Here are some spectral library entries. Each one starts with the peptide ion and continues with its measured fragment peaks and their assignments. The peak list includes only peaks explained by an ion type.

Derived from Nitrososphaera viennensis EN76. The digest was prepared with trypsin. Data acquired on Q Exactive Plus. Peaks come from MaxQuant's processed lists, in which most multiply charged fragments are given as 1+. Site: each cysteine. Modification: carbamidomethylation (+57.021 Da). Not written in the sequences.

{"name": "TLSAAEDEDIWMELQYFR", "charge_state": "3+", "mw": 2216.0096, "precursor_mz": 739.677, "masses": [1172.556, 986.475, 932.381, 914.363, 855.433, 726.394, 613.311, 596.285, 485.251, 468.230, 444.244, 322.188, 261.091, 245.075, 233.094, 215.139, 187.144, 175.119, 159.092], "heights": [51.7, 59.4, 20.4, 4.6, 64.7, 42.7, 41.2, 5.0, 32.0, 3.8, 3.8, 10.2, 8.5, 5.7, 5.3, 10.5, 60.8, 16.9, 100.0], "annotation": ["y(8)", "y(7)", "b(9)", "b(9)-18", "y(6)", "y(5)", "y(4)", "y(4)-17", "y(3)", "y(3)-17", "b(5)", "y(2)", "int ME", "int ED", "int ME-28", "b(2)", "a(2)", "y(1)", "imm. W"]}
Chance of being right: 99%

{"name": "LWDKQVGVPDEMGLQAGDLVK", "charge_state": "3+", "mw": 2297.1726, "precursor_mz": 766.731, "masses": [1372.684, 1275.633, 1160.585, 1031.553, 926.508, 900.514, 843.491, 827.438, 770.421, 730.408, 713.384, 686.839, 671.343, 602.349, 473.170, 369.176, 359.265, 342.130, 300.170, 256.166, 246.181, 213.087, 185.092, 159.092], "heights": [35.7, 8.9, 8.5, 27.2, 84.7, 100.0, 20.3, 37.0, 18.6, 42.1, 28.6, 27.7, 6.3, 43.6, 11.0, 12.8, 10.0, 71.6, 6.4, 20.1, 5.9, 55.2, 6.3, 9.7], "annotation": ["y(13)", "y(12)", "y(11)", "y(10)", "b(8)", "y(9)", "y(8)", "b(7)", "b(6)", "y(7)", "y(7)-17", "y(13)^2", "b(5)", "y(6)", "int PDEM", "int GVPD", "y(3)", "int PDE", "b(2)", "int VGV", "y(2)", "int PD", "int PD-28", "imm. W"]}
Chance of being right: 99%

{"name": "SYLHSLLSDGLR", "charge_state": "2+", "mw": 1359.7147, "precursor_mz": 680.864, "masses": [1360.719, 1110.628, 997.542, 979.532, 860.483, 842.468, 773.450, 701.359, 683.346, 671.857, 660.368, 588.276, 555.815, 547.282, 546.809, 501.247, 473.250, 364.186, 345.224, 338.181, 251.149, 251.103, 225.099, 223.155, 223.108, 175.119, 136.076, 110.072], "heights": [30.0, 6.7, 72.0, 20.0, 100.0, 3.3, 26.4, 4.1, 2.9, 5.3, 18.4, 7.5, 4.7, 13.0, 2.9, 14.1, 9.5, 2.7, 46.5, 6.1, 19.6, 36.5, 10.4, 8.7, 35.1, 17.9, 30.8, 75.9], "annotation": ["parent", "y(10)", "y(9)", "y(9)-18", "y(8)", "y(8)-18", "y(7)", "b(6)", "b(6)-18", "parent-18^2", "y(6)", "b(5)", "y(10)^2", "y(5)", "y(10)-18^2", "b(4)", "a(4)", "b(3)", "y(3)", "int LHS", "int LH", "b(2)", "int HS", "int LH-28", "a(2)", "y(1)", "imm. Y", "imm. H"]}
Chance of being right: 99%

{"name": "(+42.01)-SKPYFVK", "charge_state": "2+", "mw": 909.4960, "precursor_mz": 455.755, "masses": [653.365, 556.310, 507.258, 408.192, 393.248, 246.181, 240.134, 147.113, 130.086, 130.050, 129.102, 120.081, 102.055, 84.081, 72.082, 70.066], "heights": [26.0, 1.2, 3.7, 16.7, 6.2, 5.3, 5.2, 14.7, 9.2, 1.4, 100.0, 6.7, 1.4, 25.7, 16.5, 4.0], "annotation": ["y(5)", "y(4)", "int PYFV", "int PYF", "y(3)", "y(2)", "b(2)-18", "y(1)", "y(1)-17", "b(1)", "y(1)-18", "imm. F", "a(1)", "imm. K-17", "imm. V", "imm. P"]}
Chance of being right: 99%

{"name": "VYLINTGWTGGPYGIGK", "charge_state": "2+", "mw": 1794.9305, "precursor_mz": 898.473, "masses": [1420.716, 1307.647, 1193.594, 1092.548, 849.446, 376.223, 374.238, 277.156, 263.139, 235.144, 227.173, 216.097, 204.134, 199.180, 186.122, 147.112, 136.076, 129.102], "heights": [15.4, 34.0, 10.0, 15.1, 15.2, 45.7, 6.8, 3.6, 100.0, 47.7, 3.4, 5.1, 31.3, 15.3, 2.8, 6.9, 23.9, 10.0], "annotation": ["y(14)", "y(13)", "y(12)", "y(11)", "y(9)", "b(3)", "y(4)", "int YL", "b(2)", "a(2)", "int LI", "int NT", "y(2)", "int LI-28", "y(2)-18", "y(1)", "imm. Y", "y(1)-18"]}
Chance of being right: 99%